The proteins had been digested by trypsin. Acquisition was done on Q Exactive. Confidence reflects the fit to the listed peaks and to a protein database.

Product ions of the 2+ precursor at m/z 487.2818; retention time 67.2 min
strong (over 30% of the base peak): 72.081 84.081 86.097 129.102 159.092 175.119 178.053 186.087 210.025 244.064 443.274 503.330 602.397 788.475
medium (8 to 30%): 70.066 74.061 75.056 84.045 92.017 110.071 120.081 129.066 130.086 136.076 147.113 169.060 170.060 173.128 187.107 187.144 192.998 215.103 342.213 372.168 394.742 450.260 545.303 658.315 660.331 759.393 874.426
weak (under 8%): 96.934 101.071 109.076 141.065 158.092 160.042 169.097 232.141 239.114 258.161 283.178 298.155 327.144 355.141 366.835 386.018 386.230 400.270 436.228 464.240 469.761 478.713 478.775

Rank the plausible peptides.
GQWVSLKR
Certainty: 95%

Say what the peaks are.
86.097 = L/I immonium, 72.081 = V immonium, 503.330 = y4, 159.092 = W immonium, 788.475 = y6, 602.397 = y5, 175.119 = y1, 186.087 = b2, 84.081 = K-NH3 immonium, 169.060 = b2-NH3, 394.742 = y6 2+, 84.045 = Q-NH3 immonium, 372.168 = b3, 450.260 = y7-NH3 2+, 158.092 = a2, 101.071 = Q immonium, 386.230 = y6-NH3 2+, 355.141 = b3-NH3

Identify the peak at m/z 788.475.
That's y6 at m/z 788.475, in other words the last 6 residues (WVSLKR), charge 1+.

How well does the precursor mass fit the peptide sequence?
The expected m/z is 487.2825, making the error -1.5 ppm.

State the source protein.
Large ribosomal subunit protein eL21 (RpL21, Q9V9M7), residues 123 to 130.

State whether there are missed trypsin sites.
1 skipped, after K7.